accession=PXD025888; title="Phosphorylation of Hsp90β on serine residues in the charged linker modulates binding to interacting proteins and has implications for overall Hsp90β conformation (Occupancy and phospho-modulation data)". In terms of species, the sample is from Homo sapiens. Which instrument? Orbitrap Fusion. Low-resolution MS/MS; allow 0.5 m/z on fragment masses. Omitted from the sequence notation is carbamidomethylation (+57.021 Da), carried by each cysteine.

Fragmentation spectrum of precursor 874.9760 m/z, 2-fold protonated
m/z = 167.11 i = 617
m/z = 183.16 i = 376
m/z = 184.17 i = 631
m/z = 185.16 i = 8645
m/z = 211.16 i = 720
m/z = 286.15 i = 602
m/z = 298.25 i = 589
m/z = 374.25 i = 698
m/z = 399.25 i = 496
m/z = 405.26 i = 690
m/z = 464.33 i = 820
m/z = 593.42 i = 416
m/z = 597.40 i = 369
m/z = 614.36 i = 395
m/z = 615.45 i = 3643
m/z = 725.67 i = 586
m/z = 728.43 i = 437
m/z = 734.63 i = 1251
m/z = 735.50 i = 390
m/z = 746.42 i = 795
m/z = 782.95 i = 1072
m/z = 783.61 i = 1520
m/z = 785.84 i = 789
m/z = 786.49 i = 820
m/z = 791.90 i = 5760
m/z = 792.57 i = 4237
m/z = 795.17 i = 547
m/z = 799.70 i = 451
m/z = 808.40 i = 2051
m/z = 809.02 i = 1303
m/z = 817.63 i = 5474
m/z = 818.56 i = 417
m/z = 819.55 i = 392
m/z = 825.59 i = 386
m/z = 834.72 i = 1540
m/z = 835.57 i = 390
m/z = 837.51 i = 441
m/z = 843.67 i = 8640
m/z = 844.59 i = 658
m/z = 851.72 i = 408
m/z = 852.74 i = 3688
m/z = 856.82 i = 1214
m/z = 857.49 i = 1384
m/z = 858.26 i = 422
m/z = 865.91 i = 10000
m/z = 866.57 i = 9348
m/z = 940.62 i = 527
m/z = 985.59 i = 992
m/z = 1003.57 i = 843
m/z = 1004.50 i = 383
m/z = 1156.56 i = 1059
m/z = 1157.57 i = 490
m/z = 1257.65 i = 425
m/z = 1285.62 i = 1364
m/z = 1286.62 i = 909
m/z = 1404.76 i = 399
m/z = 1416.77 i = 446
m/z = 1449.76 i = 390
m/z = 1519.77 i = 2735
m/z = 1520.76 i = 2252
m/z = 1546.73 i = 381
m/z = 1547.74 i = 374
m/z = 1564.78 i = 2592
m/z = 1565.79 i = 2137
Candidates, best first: {"DTSLYR[Label:13C(6)15N(4)]PALEELR[Label:13C(6)15N(4)]R[Label:13C(6)15N(4)]": "high, 99%"}
Mods: a heavy SILAC label on R6, a heavy SILAC label on R13 and a heavy SILAC label on R14
Chemical formula: C56[13C]18H123N11[15N]12O24
Monoisotopic mass: 1747.9359 Da
Precursor error: +0.9 ppm
Matched intensity: 41%
Bond coverage: 5 of 13
Precursor neutral mass: 1747.937 Da
Order not shown by the fragments: T2-R6, P7-E10, L12-R13
Fragment matches: 865.91: precursor-H2O²⁺, 185.16: y(1), 817.63: y(13)²⁺, 1564.78: b(13), 1565.79: b(13) M+1, 808.40: y(13)-H2O²⁺, 1285.62: b(11), 782.95: b(13)²⁺, 1156.56: b(10), 985.59: y(8)-H2O, 1286.62: b(11) M+1, 1003.57: y(8), 464.33: y(3), 746.42: b(6), 167.11: y(1)-H2O, 286.15: b(3)-H2O, 399.25: b(4)-H2O, 1157.57: b(10) M+1, 728.43: b(6)-H2O, 1257.65: a(11), 593.42: y(4), 1004.50: y(8) M+1, 1546.73: b(13)-H2O